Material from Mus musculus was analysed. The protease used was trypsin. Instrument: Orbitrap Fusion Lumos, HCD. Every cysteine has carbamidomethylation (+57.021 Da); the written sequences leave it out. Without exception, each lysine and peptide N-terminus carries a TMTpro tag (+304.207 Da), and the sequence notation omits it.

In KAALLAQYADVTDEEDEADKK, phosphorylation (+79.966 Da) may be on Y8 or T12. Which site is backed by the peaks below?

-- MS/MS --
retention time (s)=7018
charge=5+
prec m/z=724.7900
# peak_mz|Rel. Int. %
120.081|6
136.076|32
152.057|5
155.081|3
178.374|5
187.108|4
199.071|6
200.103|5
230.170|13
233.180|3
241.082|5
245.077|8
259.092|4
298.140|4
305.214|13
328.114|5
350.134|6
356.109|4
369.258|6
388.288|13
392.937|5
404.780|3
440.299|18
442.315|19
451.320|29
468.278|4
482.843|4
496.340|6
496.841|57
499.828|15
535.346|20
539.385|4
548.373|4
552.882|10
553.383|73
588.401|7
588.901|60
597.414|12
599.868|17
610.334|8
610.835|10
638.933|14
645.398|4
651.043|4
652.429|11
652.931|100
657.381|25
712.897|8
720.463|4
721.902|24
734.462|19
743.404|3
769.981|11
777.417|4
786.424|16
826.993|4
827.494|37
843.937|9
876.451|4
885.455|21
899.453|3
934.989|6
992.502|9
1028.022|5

T12 accounts for b8^2+ at 734.462, b9^2+ at 769.981 and b10^2+ at 827.494, which Y8 cannot do. The modification lies on T12, hence KAALLAQYADVT[Phospho]DEEDEADKK.

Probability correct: 0.99
Matched peaks:
136.076: immonium Y
200.103: int AQ
241.082: int EE-18
245.077: int DE
259.092: int EE
305.214: intact tag
350.134: int YAD
369.258: b1^2+
404.780: b2^2+
440.299: b3^2+
442.315: y2^2+
451.320: y1
496.841: b4^2+
499.828: y3^2+
535.346: y4^2+
553.383: b5^2+
588.901: b6^2+
599.868: y5^2+
652.931: b7^2+
657.381: y6^2+
712.897: y7-18^2+
721.902: y7^2+
734.462: b8^2+
769.981: b9^2+
777.417: y8-18^2+
786.424: y8^2+
827.494: b10^2+
843.937: y9^2+
885.455: y10-98^2+
934.989: y11-98^2+
992.502: y12-98^2+
1028.022: y13-98^2+